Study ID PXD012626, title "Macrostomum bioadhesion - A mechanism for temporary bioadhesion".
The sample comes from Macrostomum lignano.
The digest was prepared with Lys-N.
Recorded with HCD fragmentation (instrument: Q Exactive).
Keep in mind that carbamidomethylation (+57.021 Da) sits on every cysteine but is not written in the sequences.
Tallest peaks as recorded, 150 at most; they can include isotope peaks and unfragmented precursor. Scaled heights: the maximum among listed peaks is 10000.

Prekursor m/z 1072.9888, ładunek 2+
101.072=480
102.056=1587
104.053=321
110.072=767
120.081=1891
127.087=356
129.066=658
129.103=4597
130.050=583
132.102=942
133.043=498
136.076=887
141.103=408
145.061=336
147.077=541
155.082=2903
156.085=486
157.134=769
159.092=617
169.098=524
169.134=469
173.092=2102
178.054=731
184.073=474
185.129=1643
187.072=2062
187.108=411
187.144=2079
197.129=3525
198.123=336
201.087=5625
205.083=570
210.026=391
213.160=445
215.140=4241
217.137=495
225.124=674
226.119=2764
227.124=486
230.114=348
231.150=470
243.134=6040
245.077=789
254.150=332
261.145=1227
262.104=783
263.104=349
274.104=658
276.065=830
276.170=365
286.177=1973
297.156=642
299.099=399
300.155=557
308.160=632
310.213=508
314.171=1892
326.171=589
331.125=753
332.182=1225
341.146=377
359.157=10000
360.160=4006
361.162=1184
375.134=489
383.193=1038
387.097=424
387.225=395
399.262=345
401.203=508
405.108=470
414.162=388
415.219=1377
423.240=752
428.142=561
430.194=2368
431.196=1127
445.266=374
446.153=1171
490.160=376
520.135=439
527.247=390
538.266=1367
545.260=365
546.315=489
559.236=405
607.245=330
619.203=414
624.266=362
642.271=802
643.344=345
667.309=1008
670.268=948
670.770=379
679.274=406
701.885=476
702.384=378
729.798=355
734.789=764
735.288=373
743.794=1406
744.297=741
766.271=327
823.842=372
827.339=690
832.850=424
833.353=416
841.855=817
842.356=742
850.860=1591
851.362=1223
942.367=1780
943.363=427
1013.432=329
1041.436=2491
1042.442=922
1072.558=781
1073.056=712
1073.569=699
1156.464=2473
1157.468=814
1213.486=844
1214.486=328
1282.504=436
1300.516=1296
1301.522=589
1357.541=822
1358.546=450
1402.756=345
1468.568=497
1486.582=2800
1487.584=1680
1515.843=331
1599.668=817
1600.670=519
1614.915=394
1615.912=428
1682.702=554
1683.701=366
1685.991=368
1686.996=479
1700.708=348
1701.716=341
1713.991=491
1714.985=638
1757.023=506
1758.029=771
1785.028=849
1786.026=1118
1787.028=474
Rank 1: KFFDECDVDGSGEITLAEL
Confidence: confident
Modifications: only the fixed ones
Molecular formula: C93H141N21O35S
Theoretical neutral mass: 2143.9620 Da
Mass error: +0.5 ppm
Backbone bonds with an ion: 17 of 18
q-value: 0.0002
Protein: Uncharacterized protein (BOX15_Mlig025708g1, A0A267GP30)
Location: 9-27
Species: Macrostomum lignano
Precursor neutral mass: 2143.963 Da
Matched peaks:
mz,ion
132.102,y1
261.145,y2
332.182,y3
445.266,y4
546.315,y5
276.170,b2
423.240,b3
538.266,b4
667.309,b5
827.339,b6
942.367,b7
1041.436,b8
1156.464,b9
1213.486,b10
607.245,b10^2
1300.516,b11
1357.541,b12
679.274,b12^2
1486.582,b13
743.794,b13^2
1599.668,b14
1700.708,b15
850.860,b15^2
243.134,y2-18
314.171,y3-18
1282.504,b11-18
670.268,b12-18^2
1468.568,b13-18
734.789,b13-18^2
1682.702,b15-18
841.855,b15-18^2
274.104,int(SGE)
286.177,int(TLA)
300.155,int(GEI)
331.125,int(GSGE)
359.157,int(VDGS)
375.134,int(CDV)
387.097,int(DEC-18)
399.262,int(ITLA)
401.203,int(GEIT)
405.108,int(DEC)
415.219,int(TLAE)
490.160,int(CDVD)
520.135,int(DECD)
102.056,imm(E)
120.081,imm(F)
133.043,imm(C(cam))
360.160,int(VDGS)+i
361.162,int(VDGS)+2i
670.770,b12-18^2+i
735.288,b13-18^2+i
744.297,b13^2+i
842.356,b15-18^2+i
851.362,b15^2+i
943.363,b7+i
1042.442,b8+i
1157.468,b9+i
1214.486,b10+i
1301.522,b11+i
1358.546,b12+i
1487.584,b13+i
1600.670,b14+i
1683.701,b15-18+i
1701.716,b15+i